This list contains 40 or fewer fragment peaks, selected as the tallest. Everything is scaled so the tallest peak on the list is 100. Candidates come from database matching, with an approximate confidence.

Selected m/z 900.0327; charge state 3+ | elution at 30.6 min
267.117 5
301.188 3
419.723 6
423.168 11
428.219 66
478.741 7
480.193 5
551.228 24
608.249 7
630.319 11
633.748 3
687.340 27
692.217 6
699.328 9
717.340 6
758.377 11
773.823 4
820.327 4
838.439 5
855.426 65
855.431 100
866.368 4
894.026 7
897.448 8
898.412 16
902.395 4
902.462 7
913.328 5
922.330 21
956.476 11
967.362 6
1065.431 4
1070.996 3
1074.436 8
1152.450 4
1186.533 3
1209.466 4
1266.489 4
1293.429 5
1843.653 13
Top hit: MYQGAGPDM[+15.9949]GGAGGMDDDTPAGGSGGAGPK (confidence 99%)
Elemental formula: C107H164N32O44S3
Explained intensity: 68%
Cleavages seen: 16 of 29
Order not fixed by the main ion series: M1-Q3, P7-D8, G10-A12, M15-D16, G23-A27, G28-K30
Marked peaks: 267.12 (a2+), 301.19 (y3+), 423.17 (b3+), 428.22 (y11++), 478.74 (y12++), 480.19 (b4+), 551.23 (b5+), 608.25 (b6+), 630.32 (y8+), 687.34 (y9+), 758.38 (y10+), 773.82 (y18++), 820.33 (b8+), 855.43 (y11+), 866.37 (y21++), 894.03 (prec-H2O+++), 956.48 (y12+), 967.36 (b9+), 1065.43 (y25-H2O++), 1074.44 (y25++), 1152.45 (b12+), 1186.53 (y14+), 1209.47 (b13+), 1266.49 (b14+), 1843.65 (b19+)

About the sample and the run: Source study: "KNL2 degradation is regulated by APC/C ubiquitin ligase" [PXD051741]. The sample under study is from Arabidopsis thaliana. Sample conditions: extract: IgG bead affinity purification, in-gel tryptic digest. Digestion was done with trypsin. Mass spectrometer used: maXis.